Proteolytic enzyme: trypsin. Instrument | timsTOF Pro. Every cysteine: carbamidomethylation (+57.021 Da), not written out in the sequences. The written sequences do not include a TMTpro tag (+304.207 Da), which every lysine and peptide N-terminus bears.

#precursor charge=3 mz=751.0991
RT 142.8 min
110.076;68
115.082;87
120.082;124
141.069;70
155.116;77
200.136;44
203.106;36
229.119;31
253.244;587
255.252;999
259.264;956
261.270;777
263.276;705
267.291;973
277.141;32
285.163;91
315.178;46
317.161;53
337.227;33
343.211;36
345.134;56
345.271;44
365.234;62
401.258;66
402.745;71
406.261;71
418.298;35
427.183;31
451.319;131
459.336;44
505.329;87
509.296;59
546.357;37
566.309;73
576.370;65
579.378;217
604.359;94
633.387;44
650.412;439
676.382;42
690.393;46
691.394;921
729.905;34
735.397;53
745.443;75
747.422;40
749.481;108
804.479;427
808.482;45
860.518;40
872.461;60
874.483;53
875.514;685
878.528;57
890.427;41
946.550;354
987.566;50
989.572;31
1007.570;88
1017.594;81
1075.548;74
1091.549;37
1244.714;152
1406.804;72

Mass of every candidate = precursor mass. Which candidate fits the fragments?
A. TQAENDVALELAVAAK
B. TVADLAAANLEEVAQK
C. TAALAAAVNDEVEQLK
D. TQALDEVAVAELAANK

Candidate B, TVADLAAANLEEVAQK.

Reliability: confident
Peaks accounted for:
ion	m/z
b1	406.261
y1	451.319
b2	505.329
b3	576.370
y2	579.378
y3-NH3	633.387
y3	650.412
b4	691.394
y4	749.481
b5	804.479
y5-H2O	860.518
b6	875.514
y5	878.528
b7	946.550
y6	1007.570
b8	1017.594
b10	1244.714